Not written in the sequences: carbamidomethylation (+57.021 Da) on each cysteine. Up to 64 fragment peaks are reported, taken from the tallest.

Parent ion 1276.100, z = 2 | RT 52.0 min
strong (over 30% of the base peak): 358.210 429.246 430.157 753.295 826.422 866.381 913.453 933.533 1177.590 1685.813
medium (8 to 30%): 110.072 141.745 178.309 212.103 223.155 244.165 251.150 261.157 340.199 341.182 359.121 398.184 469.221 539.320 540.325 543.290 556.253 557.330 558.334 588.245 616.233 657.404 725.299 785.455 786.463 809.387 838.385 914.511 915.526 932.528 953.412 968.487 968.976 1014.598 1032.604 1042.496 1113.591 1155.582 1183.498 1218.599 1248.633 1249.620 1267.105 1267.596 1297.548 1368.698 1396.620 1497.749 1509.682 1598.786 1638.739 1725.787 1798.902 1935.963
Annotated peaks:
- 261.157: y2
- 358.210: y3
- 429.246: y4
- 543.290: y5
- 826.422: y7
- 913.453: y8
- 1042.496: y9
- 1155.582: y10
- 1368.698: y13
- 1497.749: y14
- 1598.786: y15
- 1685.813: y16
- 1798.902: y17
- 1935.963: y18
- 968.487: y18^2
- 1218.599: y22^2
- 359.121: b3
- 430.157: b4
- 616.233: b5
- 753.295: b6
- 866.381: b7
- 953.412: b8
- 1183.498: b10
- 1297.548: b12
- 1396.620: b13
- 1638.739: b15
- 1725.787: b16
- 340.199: y3-H2O
- 341.182: y3-NH3
- 809.387: y7-NH3
- 588.245: a5
- 725.299: a6
- 838.385: a7
- 1267.105: p-H2O^2
- 1267.596: p-NH3^2
- 212.103: internal-PN
- 223.155: internal-HI-CO
- 251.150: internal-HI
- 398.184: internal-PWN
- 469.221: internal-PWNA
- 110.072: imm(H)
ID: DENAWHISTEGGVLESPWNAPNK (prob. 99%)
Modified residues: none
Calculated mass: 2550.1775 Da
Share of listed intensity explained: 71%
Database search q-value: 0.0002
Neutral mass: 2550.185 Da

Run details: The protein sample was treated with trypsin for digestion. Which instrument and fragmentation? Orbitrap Fusion Lumos and HCD.